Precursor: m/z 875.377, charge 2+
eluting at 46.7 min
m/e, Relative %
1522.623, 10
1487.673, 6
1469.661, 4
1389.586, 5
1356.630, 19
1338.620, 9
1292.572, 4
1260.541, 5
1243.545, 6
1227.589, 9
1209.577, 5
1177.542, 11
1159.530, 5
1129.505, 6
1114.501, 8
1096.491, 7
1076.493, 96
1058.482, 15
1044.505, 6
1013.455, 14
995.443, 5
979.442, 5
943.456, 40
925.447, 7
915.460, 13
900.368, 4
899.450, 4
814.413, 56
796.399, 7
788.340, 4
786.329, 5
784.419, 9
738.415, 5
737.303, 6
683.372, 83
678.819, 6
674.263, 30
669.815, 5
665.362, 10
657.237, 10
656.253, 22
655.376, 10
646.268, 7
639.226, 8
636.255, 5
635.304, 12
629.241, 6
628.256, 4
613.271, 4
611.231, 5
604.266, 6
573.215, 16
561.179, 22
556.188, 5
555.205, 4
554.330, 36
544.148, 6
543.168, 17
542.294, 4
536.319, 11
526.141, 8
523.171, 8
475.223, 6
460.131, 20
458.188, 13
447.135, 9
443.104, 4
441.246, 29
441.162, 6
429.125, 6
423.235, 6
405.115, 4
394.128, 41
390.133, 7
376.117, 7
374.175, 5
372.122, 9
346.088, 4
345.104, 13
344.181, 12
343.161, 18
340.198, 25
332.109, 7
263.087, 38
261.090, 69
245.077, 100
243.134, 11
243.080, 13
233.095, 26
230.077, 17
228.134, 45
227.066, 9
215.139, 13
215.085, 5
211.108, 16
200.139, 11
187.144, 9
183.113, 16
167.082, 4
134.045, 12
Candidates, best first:
- INDDDTPK[GG]TLEMED	99%
Molecular formula: C70H112N18O32S; Cleavages seen: 12 of 13; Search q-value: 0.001; Source protein: Small ubiquitin-related modifier (smo-1, P55853); Order taken from the database: I1-N2
Fragment assignments:
134.045,y1
263.087,y2
394.128,y3
523.171,y4
636.255,y5
737.303,y6
979.442,y7
1076.493,y8
1177.542,y9
1292.572,y10
1522.623,y12
228.134,b2
343.161,b3
458.188,b4
573.215,b5
674.263,b6
1013.455,b8
1114.501,b9
1227.589,b10
1356.630,b11
678.819,b11^2
1487.673,b12
245.077,y2-H2O
376.117,y3-H2O
1058.482,y8-H2O
1159.530,y9-H2O
1389.586,y11-H2O
211.108,b2-NH3
441.162,b4-NH3
555.205,b5-H2O
556.188,b5-NH3
656.253,b6-H2O
657.237,b6-NH3
995.443,b8-H2O
1096.491,b9-H2O
1209.577,b10-H2O
1338.620,b11-H2O
669.815,b11-H2O^2
1469.661,b12-H2O
200.139,a2
646.268,a6
187.144,internal TL-CO
215.139,internal TL
230.077,internal ND
233.095,internal EM-CO
243.080,internal EM-H2O
243.134,internal LE
261.090,internal EM
332.109,internal DDT
340.198,internal PK[GG]
344.181,internal TLE
345.104,internal NDD
346.088,internal DDD
372.122,internal EME-H2O
374.175,internal LEM
390.133,internal EME
423.235,internal TPK[GG]-H2O
441.246,internal TPK[GG]
447.135,internal DDDT
460.131,internal NDDD
475.223,internal TLEM
542.294,internal TPK[GG]T
554.330,internal PK[GG]TL
683.372,internal PK[GG]TLE
814.413,internal PK[GG]TLEM

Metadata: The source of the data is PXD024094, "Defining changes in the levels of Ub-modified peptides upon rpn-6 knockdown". Sample source (organism): Caenorhabditis elegans. The sample: material: whole worms; genotype: wild type; time: day 5 of adulthood; extract: diGly (K-ε-GG) peptide enrichment; treatment: rpn-6 RNAi. The peptides result from digestion with trypsin. How were the spectra acquired? On Q Exactive HF, using HCD.